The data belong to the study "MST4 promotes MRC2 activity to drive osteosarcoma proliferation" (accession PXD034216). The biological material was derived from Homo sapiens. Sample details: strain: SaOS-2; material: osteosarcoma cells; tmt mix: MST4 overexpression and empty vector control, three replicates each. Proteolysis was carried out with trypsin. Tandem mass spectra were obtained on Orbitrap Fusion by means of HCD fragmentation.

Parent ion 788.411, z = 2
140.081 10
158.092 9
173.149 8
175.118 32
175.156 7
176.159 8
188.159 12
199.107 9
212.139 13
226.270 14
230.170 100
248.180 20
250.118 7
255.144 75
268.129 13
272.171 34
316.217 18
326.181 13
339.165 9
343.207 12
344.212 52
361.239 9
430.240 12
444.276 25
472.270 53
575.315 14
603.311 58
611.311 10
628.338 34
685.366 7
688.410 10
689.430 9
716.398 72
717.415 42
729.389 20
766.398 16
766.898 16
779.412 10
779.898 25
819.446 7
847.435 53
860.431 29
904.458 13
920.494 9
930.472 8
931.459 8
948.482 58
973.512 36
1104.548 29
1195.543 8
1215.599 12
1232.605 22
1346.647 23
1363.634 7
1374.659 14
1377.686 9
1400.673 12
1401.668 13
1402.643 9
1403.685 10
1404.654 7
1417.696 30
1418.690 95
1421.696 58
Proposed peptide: (+229.16)-NQMLMTPTSAPR (0.99)
Mods: a TMT 6/10/11-plex tag on the N-terminus
Molecular formula: C63[13C]4H115N18[15N]O20S2
Calculated mass: 1574.8112 Da
Bond coverage: 10 of 11
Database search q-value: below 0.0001
Observed mass: 1574.807 Da
Peaks accounted for:
230.170 cleaved tag
255.144 y2-NH3
716.398 b4
603.311 b3
948.482 b6
847.435 b5
472.270 b2
344.212 b1
973.512 y9
628.338 y6
272.171 y2
175.118 y1
1104.548 y10
860.431 y8
444.276 a2
779.898 parent-NH3++
1232.605 y11
729.389 y7
316.217 a1
575.315 a3
326.181 y3-NH3
343.207 y3
1215.599 b9-H2O
430.240 y4
779.412 parent-H2O++
611.311 y6-NH3
199.107 TP internal
158.092 y1-NH3
931.459 b6-NH3
930.472 b6-H2O